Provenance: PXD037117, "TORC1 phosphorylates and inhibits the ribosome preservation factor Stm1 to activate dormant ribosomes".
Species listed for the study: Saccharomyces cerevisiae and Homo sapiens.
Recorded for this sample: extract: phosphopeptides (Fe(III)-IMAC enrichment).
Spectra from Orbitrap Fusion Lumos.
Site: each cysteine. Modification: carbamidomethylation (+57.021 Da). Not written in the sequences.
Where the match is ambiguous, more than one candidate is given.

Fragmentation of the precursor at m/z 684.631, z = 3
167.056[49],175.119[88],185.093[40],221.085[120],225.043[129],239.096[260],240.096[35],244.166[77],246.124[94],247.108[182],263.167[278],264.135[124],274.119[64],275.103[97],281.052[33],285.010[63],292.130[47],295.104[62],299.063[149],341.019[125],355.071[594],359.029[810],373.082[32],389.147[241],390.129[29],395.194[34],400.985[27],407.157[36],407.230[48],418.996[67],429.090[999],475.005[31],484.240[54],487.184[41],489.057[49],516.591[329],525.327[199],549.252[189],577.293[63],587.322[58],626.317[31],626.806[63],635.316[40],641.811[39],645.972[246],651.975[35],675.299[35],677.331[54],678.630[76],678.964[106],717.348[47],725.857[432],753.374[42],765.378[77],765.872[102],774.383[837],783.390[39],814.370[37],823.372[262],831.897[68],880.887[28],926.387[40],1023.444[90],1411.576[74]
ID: QYDPPAESQQSES[Phospho]PPRR
Estimated confidence: very likely
Could also be: nothing close
Chemical formula: C82H127N26O34P; Share of listed intensity explained: 40%; Backbone bonds with an ion: 4 of 16
Ions assigned: y(1) (175.119), y(4) (525.327), y(4)^2 (263.167), y(14)^2 (823.372), y(14)^3 (549.252), y(15)^2 (880.887), b(2) (292.130), b(3) (407.157), y(5)-NH3 (675.299), y(10)-H3PO4^2 (577.293), y(11)-H3PO4^2 (641.811), y(12)-H3PO4^2 (677.331), y(13)-H3PO4^2 (725.857), y(14)-H3PO4^2 (774.383), y(14)-H2O^2 (814.370), y(15)-H3PO4^2 (831.897), b(2)-H2O (274.119), b(2)-NH3 (275.103), b(3)-H2O (389.147), b(3)-NH3 (390.129), b(4)-NH3 (487.184), a(2) (264.135), p-H3PO4^3 (651.975), p-H2O^3 (678.630), p-NH3^3 (678.964), internal PPAE (395.194)